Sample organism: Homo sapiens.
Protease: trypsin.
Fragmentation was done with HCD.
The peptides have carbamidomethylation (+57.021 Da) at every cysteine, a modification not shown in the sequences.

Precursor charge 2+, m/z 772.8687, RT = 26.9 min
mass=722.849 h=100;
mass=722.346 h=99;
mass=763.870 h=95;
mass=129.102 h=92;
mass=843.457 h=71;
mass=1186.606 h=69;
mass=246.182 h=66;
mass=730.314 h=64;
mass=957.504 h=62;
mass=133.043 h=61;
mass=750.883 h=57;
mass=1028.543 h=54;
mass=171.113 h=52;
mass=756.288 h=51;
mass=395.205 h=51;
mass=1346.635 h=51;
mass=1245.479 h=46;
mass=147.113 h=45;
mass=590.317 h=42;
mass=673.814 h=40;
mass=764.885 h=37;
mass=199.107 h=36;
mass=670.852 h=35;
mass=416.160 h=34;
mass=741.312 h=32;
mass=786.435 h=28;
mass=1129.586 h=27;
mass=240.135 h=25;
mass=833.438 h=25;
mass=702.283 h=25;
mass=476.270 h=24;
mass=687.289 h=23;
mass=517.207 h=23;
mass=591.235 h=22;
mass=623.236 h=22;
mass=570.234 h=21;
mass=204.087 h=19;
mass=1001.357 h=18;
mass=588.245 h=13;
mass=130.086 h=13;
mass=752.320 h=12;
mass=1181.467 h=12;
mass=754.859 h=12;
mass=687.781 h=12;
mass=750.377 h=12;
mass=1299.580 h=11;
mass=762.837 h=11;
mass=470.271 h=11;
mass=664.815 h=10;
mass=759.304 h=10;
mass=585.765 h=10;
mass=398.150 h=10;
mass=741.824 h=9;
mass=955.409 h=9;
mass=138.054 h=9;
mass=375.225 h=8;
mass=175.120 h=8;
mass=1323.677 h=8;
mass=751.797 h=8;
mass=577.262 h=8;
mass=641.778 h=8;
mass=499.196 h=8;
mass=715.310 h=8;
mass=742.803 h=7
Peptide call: TPCGTANGPVNTEVK
Certainty: 0.90
Mods: only the fixed ones | Molecular formula: C63H105N19O24S | Matched intensity: 65% | Bonds covered: 13 of 14 | Species: Homo sapiens | Measured neutral mass: 1543.723 Da | Order not shown by the fragments: P9-V10
Annotation:
722.849	y(14)++ 13C
722.346	y(14)++
763.870	precursor-H2O++
129.102	y(1)-H2O
843.457	y(8)
1186.606	y(12)
246.182	y(2)
957.504	y(9)
133.043	immonium C(cam)
1028.543	y(10)
171.113	a(2)
1346.635	y(13)
147.113	y(1)
590.317	y(5)
673.814	y(13)++
199.107	b(2)
416.160	b(4)
786.435	y(7)
1129.586	y(11)
702.283	b(7)
476.270	y(4)
517.207	b(5)
570.234	b(6)-H2O
588.245	b(6)
130.086	y(1)-NH3
1299.580	b(13)
664.815	y(13)-H2O++
759.304	b(8)
398.150	b(4)-H2O
375.225	y(3)
499.196	b(5)-H2O